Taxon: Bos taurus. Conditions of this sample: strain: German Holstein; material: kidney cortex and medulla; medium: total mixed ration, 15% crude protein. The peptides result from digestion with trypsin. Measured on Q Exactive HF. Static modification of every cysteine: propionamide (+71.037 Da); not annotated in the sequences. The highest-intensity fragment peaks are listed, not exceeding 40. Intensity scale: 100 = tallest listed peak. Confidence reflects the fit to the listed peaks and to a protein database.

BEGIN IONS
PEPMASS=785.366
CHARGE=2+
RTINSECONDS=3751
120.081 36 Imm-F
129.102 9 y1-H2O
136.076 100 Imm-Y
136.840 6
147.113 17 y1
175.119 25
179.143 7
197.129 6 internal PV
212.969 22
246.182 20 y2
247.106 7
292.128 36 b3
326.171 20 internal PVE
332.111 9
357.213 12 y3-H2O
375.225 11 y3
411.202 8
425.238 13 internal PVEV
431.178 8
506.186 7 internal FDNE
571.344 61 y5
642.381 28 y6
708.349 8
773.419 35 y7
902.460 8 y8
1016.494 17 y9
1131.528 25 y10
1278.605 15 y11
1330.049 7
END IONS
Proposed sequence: AGYFDNEMAPVEVK
Chance of being right: 99%
Modified residues: none
Formula: C70H104N16O23S
Backbone bonds with an ion: 10 of 13
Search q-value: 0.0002
Source protein: 3-ketoacyl-CoA thiolase, mitochondrial (ACAA2, Q3T0R7)
Protein positions: 196-209
Organism: Bos taurus
Observed mass: 1568.717 Da
Cleavage: one end was not made by the enzyme